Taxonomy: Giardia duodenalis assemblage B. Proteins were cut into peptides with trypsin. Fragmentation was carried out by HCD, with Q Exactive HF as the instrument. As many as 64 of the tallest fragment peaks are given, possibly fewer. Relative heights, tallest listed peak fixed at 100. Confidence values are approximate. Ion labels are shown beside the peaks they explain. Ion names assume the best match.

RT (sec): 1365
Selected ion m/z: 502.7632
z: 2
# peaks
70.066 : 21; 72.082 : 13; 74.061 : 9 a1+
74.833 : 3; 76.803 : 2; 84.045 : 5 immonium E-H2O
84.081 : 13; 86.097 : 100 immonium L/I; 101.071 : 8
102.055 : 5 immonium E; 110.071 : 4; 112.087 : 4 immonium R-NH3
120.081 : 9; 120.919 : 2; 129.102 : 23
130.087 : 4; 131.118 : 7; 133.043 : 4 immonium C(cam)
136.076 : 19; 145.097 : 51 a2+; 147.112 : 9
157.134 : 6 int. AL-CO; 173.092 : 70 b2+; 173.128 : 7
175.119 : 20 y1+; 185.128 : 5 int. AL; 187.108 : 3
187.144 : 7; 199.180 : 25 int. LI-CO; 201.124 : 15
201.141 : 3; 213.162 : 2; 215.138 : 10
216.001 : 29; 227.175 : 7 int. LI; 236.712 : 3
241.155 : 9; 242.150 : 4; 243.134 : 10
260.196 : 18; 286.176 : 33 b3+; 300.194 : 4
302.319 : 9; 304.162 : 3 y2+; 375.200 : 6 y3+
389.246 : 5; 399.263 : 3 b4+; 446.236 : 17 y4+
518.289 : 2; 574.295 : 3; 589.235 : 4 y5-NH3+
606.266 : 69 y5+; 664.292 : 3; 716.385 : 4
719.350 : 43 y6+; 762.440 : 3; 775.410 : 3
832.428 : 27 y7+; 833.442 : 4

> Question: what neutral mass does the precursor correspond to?
Subtract 1.00728 from the m/z and multiply the result by 2: 1003.512 Da.

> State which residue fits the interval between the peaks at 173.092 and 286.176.
Spacing 113.084 -> leucine or isoleucine (L/I), residue mass 113.084.

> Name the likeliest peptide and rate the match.
  TALIC[Carbamidomethyl]AAER, 0.99

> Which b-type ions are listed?
b2, b3 and b4.

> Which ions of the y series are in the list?
y1, y2, y3, y4, y5, y6 and y7.

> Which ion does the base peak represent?
m/z 86.097 is assigned as immonium L/I, that is, the immonium ion of leucine or isoleucine.